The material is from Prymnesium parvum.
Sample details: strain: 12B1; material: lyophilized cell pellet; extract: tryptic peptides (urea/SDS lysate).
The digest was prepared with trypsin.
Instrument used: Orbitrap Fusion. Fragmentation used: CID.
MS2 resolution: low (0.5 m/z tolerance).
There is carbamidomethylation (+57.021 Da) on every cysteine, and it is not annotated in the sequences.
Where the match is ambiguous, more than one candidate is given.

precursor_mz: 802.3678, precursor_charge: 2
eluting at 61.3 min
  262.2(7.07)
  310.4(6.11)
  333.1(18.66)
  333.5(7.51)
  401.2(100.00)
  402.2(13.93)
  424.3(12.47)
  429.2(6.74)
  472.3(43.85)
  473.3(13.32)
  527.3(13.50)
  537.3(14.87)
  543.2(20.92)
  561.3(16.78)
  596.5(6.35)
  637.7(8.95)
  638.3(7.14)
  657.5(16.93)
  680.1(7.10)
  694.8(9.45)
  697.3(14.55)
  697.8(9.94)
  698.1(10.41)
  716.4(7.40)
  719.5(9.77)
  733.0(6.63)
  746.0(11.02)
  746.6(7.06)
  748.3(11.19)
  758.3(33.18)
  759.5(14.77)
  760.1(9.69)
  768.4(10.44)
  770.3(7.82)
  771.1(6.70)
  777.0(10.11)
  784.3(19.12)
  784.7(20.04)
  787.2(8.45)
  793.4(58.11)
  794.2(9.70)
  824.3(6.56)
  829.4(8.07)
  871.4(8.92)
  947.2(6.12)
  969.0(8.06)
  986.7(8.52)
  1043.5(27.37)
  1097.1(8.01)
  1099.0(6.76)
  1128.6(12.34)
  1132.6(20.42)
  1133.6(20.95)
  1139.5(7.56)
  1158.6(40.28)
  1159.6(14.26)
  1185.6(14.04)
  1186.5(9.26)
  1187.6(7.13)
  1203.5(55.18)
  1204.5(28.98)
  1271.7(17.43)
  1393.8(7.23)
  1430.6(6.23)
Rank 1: M[+15.9949]NALDGDLTNAAPER
ID confidence: 99%
Also possible: none in contention
Mods: oxidation on M1 | Precursor error: -6.1 ppm | Bond coverage: 9 of 14 | Organism: Prymnesium parvum | Residues whose order the peaks leave open: M1-N2, G6-D7, N10-A11, P13-R15
Fragment ions:
  262.2(7.07) b2+
  310.4(6.11) ?
  333.1(18.66) b3+
  333.5(7.51) ?
  401.2(100.00) y3+
  402.2(13.93) y3+ isotope
  424.3(12.47) ?
  429.2(6.74) b4-NH3+
  472.3(43.85) y4+
  473.3(13.32) y4+ isotope
  527.3(13.50) ?
  537.3(14.87) ?
  543.2(20.92) b5-H2O+ or y5+
  561.3(16.78) b5+
  596.5(6.35) ?
  637.7(8.95) ?
  638.3(7.14) ?
  657.5(16.93) y6+
  680.1(7.10) ?
  694.8(9.45) ?
  697.3(14.55) ?
  697.8(9.94) ?
  698.1(10.41) ?
  716.4(7.40) b7-NH3+
  719.5(9.77) ?
  733.0(6.63) ?
  746.0(11.02) ?
  746.6(7.06) ?
  748.3(11.19) ?
  758.3(33.18) y7+
  759.5(14.77) y7+ isotope
  760.1(9.69) ?
  768.4(10.44) ?
  770.3(7.82) ?
  771.1(6.70) ?
  777.0(10.11) ?
  784.3(19.12) ?
  784.7(20.04) ?
  787.2(8.45) ?
  793.4(58.11) parent-H2O++
  794.2(9.70) ?
  824.3(6.56) ?
  829.4(8.07) b8-NH3+
  871.4(8.92) y8+
  947.2(6.12) ?
  969.0(8.06) ?
  986.7(8.52) ?
  1043.5(27.37) y10+ or b10-H2O+
  1097.1(8.01) ?
  1099.0(6.76) ?
  1128.6(12.34) ?
  1132.6(20.42) b11+
  1133.6(20.95) ?
  1139.5(7.56) ?
  1158.6(40.28) y11+
  1159.6(14.26) y11+ isotope
  1185.6(14.04) b12-H2O+
  1186.5(9.26) b12-H2O+ isotope
  1187.6(7.13) ?
  1203.5(55.18) b12+
  1204.5(28.98) b12+ isotope
  1271.7(17.43) y12+
  1393.8(7.23) ?
  1430.6(6.23) ?